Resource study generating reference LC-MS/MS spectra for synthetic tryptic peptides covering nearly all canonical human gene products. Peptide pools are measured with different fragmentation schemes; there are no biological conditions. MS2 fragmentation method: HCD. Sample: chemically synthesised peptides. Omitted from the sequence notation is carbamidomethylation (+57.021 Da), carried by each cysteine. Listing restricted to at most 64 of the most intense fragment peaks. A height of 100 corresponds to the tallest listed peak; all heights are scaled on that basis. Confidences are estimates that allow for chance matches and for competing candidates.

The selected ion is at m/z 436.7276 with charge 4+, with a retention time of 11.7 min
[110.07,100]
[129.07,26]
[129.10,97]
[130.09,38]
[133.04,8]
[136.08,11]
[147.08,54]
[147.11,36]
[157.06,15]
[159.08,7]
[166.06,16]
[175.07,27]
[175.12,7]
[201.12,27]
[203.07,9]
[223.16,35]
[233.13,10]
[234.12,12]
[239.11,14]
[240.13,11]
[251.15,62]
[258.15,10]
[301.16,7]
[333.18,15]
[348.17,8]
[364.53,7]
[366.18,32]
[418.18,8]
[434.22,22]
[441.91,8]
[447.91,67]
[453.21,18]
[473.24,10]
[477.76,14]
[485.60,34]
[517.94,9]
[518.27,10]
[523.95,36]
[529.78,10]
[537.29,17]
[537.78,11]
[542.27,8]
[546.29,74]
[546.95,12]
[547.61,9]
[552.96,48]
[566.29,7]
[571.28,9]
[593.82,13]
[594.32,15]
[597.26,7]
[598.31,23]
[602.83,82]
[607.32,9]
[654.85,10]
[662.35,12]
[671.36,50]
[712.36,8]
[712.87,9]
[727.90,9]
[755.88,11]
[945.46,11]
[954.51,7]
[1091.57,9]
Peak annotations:
147.11 y1
333.18 y3
434.22 y4
571.28 y5
954.51 y8
477.76 y8²⁺
1091.57 y9
546.29 y9²⁺
364.53 y9³⁺
602.83 y10²⁺
671.36 y11²⁺
447.91 y11³⁺
727.90 y12²⁺
485.60 y12³⁺
523.95 y13³⁺
552.96 y14³⁺
175.07 b2
537.78 b9²⁺
129.10 y1-H2O
130.09 y1-NH3
258.15 y2-H2O
537.29 y9-H2O²⁺
593.82 y10-H2O²⁺
594.32 y10-NH3²⁺
662.35 y11-H2O²⁺
157.06 b2-H2O
147.08 a2
159.08 internal TG
203.07 internal SD
223.16 internal LH-CO
239.11 internal HT
251.15 internal LH
366.18 internal DLH
453.21 internal SDLH
110.07 imm H
Sequences that fit:
1) SSDLHIHQRVHTGEK [0.99]
Modified residues: none
Chemical formula: C73H118N26O24
Calculated monoisotopic mass: 1742.8812 Da
Precursor neutral mass: 1742.881 Da